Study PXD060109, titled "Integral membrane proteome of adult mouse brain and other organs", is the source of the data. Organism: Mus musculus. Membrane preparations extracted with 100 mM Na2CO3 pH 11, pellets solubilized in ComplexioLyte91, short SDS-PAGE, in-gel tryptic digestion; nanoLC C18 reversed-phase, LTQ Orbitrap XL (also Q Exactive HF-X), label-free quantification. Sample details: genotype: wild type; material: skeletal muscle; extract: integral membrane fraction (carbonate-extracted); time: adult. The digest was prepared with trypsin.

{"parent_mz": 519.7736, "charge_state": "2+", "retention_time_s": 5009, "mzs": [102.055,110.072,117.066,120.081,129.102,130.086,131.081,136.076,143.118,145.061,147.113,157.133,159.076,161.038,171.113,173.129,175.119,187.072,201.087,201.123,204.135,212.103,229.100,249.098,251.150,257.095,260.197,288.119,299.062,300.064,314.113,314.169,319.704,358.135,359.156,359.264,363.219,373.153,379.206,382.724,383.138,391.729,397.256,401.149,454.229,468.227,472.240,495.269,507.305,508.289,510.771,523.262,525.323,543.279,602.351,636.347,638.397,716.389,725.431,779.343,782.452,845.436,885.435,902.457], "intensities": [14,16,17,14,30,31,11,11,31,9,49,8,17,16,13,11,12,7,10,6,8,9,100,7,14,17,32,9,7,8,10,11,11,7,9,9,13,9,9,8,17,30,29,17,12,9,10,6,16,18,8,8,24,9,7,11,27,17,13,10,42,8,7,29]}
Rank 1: C(+39.99)IGSIQHLK
Reliability: likely, 70%
Annotated peaks: 110.072: immonium H, 117.066: internal GS-CO, 129.102: y1-H2O, 130.086: y1-NH3, 143.118: internal IG-CO, 145.061: internal GS, 147.113: y1, 171.113: internal IG, 173.129: internal SI-CO, 201.123: internal SI, 229.100: a2, 251.150: internal HL, 257.095: b2, 260.197: y2, 314.113: b3, 319.704: y5++, 363.219: y6++, 373.153: a4, 379.206: internal IQH, 382.724: y7-H2O++, 383.138: b4-H2O, 391.729: y7++, 397.256: y3, 401.149: b4, 507.305: y4-H2O, 508.289: y4-NH3, 510.771: precursor-H2O++, 638.397: y5, 725.431: y6, 779.343: b7, 782.452: y7